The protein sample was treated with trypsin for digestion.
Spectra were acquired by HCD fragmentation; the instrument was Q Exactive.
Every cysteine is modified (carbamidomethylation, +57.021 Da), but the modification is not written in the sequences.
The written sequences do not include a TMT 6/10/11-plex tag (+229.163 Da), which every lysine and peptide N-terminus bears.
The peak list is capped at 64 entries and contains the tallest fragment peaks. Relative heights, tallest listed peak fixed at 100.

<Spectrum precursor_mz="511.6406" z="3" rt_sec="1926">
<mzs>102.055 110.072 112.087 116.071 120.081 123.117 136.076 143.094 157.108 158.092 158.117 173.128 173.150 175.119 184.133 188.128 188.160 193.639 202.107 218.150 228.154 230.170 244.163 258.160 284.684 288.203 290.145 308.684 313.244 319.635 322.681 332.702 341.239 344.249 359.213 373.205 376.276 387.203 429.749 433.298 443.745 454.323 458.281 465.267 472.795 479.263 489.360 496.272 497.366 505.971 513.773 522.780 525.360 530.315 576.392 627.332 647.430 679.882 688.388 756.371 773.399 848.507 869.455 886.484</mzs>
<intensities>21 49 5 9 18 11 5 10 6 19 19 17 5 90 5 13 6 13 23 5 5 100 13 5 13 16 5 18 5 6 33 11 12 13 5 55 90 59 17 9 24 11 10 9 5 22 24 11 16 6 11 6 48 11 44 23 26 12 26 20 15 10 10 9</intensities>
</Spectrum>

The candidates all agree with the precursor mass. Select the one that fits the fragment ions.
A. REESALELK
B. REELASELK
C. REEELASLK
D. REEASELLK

C

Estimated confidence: very strong
Identified fragments: 376.276 -> y1; 489.360 -> y2; 576.392 -> y3; 647.430 -> y4; 193.639 -> b1^2+; 258.160 -> b2^2+; 322.681 -> b3^2+; 773.399 -> b4; 387.203 -> b4^2+; 886.484 -> b5; 443.745 -> b5^2+; 479.263 -> b6^2+; 522.780 -> b7^2+; 627.332 -> b3-NH3; 756.371 -> b4-NH3; 869.455 -> b5-NH3; 513.773 -> b7-H2O^2+; 102.055 -> immonium E; 112.087 -> immonium R-NH3; 230.170 -> intact tag